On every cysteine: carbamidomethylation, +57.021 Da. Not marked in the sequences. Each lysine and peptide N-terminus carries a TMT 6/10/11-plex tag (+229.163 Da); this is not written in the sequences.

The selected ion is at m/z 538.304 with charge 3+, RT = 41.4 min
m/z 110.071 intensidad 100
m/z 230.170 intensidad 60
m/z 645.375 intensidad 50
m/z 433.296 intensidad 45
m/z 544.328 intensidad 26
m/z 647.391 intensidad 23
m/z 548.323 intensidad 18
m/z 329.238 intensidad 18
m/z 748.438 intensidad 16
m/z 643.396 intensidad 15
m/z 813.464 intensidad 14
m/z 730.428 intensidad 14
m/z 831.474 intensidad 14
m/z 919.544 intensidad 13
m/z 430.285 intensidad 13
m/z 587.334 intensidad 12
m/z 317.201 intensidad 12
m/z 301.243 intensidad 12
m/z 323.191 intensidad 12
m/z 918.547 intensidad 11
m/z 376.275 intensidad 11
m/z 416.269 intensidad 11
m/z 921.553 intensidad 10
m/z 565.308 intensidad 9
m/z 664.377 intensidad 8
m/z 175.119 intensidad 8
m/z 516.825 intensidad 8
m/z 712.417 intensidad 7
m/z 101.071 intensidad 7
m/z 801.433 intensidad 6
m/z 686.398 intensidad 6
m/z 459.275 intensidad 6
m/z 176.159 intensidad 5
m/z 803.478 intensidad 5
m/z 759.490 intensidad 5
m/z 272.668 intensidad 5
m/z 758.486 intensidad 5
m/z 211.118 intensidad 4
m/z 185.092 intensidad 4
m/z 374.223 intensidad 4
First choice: SVQVSTHPDGK
Certainty: 0.99
PTMs: only the fixed ones | Elemental formula: C64[13C]8H119N17[15N]2O22 | Bond coverage: 10 of 10 | Species: Mus musculus | Observed mass: 1611.890 Da
Peak labels:
m/z 110.071 intensidad 100 immonium H
m/z 230.170 intensidad 60 tag ion
m/z 645.375 intensidad 50 y4
m/z 433.296 intensidad 45 y2
m/z 544.328 intensidad 26 b3
m/z 647.391 intensidad 23 none
m/z 548.323 intensidad 18 y3
m/z 329.238 intensidad 18 none
m/z 748.438 intensidad 16 none
m/z 643.396 intensidad 15 b4
m/z 813.464 intensidad 14 b6-H2O
m/z 730.428 intensidad 14 b5
m/z 831.474 intensidad 14 b6
m/z 919.544 intensidad 13 none
m/z 430.285 intensidad 13 none
m/z 587.334 intensidad 12 none
m/z 317.201 intensidad 12 b1
m/z 301.243 intensidad 12 none
m/z 323.191 intensidad 12 y4(2+)
m/z 918.547 intensidad 11 none
m/z 376.275 intensidad 11 y1
m/z 416.269 intensidad 11 b2
m/z 921.553 intensidad 10 none
m/z 565.308 intensidad 9 none
m/z 664.377 intensidad 8 none
m/z 175.119 intensidad 8 none
m/z 516.825 intensidad 8 none
m/z 712.417 intensidad 7 b5-H2O
m/z 101.071 intensidad 7 immonium Q
m/z 801.433 intensidad 6 none
m/z 686.398 intensidad 6 none
m/z 459.275 intensidad 6 none
m/z 176.159 intensidad 5 none
m/z 803.478 intensidad 5 a6
m/z 759.490 intensidad 5 none
m/z 272.668 intensidad 5 none
m/z 758.486 intensidad 5 none
m/z 211.118 intensidad 4 none
m/z 185.092 intensidad 4 none
m/z 374.223 intensidad 4 none

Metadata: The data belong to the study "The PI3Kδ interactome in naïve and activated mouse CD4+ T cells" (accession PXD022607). The sample material stems from Mus musculus. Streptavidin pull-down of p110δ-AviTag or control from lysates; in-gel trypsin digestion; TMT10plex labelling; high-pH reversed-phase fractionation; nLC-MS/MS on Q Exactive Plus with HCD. The sample: material: CD4+ T cell blasts; extract: streptavidin affinity purification; mixed: p110δ-AviTag vs control pull-down, unstimulated vs TCR-stimulated. The proteins underwent trypsin digestion. Spectra from Q Exactive Plus, fragmentation method HCD.